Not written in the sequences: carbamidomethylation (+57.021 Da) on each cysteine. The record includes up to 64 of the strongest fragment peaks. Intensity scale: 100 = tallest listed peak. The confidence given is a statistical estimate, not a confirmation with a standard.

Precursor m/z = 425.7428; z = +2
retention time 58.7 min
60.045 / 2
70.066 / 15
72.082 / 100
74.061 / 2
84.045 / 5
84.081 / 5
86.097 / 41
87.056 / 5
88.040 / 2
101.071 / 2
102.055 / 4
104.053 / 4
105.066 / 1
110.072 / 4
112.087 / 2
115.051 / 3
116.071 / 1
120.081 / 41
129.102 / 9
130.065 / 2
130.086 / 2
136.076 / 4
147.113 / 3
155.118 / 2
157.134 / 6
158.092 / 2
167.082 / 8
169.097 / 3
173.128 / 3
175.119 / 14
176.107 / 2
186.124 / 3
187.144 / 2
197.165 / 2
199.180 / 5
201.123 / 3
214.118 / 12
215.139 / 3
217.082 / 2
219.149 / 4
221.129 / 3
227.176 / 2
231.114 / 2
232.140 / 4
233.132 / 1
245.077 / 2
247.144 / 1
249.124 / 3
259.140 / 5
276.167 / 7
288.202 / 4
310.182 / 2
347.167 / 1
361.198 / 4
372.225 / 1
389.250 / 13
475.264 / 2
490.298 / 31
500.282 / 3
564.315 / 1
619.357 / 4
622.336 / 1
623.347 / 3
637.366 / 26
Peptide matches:
  NVLTFTR, probability 65%
  something else, probability 35%
Neutral mass: 849.471 Da
Fragment annotation:
60.045 / 2 ?
70.066 / 15 ?
72.082 / 100 imm V
74.061 / 2 imm T
84.045 / 5 ?
84.081 / 5 ?
86.097 / 41 imm L/I
87.056 / 5 a1
88.040 / 2 ?
101.071 / 2 ?
102.055 / 4 ?
104.053 / 4 ?
105.066 / 1 ?
110.072 / 4 ?
112.087 / 2 imm R-NH3
115.051 / 3 ?
116.071 / 1 ?
120.081 / 41 imm F
129.102 / 9 ?
130.065 / 2 ?
130.086 / 2 ?
136.076 / 4 ?
147.113 / 3 ?
155.118 / 2 ?
157.134 / 6 ?
158.092 / 2 y1-NH3
167.082 / 8 ?
169.097 / 3 ?
173.128 / 3 ?
175.119 / 14 y1
176.107 / 2 ?
186.124 / 3 a2
187.144 / 2 LT-CO internal
197.165 / 2 ?
199.180 / 5 ?
201.123 / 3 ?
214.118 / 12 b2
215.139 / 3 LT internal
217.082 / 2 ?
219.149 / 4 ?
221.129 / 3 TF-CO internal
227.176 / 2 ?
231.114 / 2 TF-H2O internal
232.140 / 4 ?
233.132 / 1 ?
245.077 / 2 ?
247.144 / 1 ?
249.124 / 3 TF internal
259.140 / 5 y2-NH3
276.167 / 7 y2
288.202 / 4 ?
310.182 / 2 y5-H2O++
347.167 / 1 ?
361.198 / 4 ?
372.225 / 1 ?
389.250 / 13 ?
475.264 / 2 ?
490.298 / 31 ?
500.282 / 3 ?
564.315 / 1 ?
619.357 / 4 y5-H2O
622.336 / 1 ?
623.347 / 3 ?
637.366 / 26 y5

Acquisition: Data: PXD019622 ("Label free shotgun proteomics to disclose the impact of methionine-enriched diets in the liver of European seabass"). Taxonomy: Dicentrarchus labrax. Sample conditions: material: liver; time: 85 days of feeding. Proteolytic enzyme: trypsin. The instrument was Q Exactive.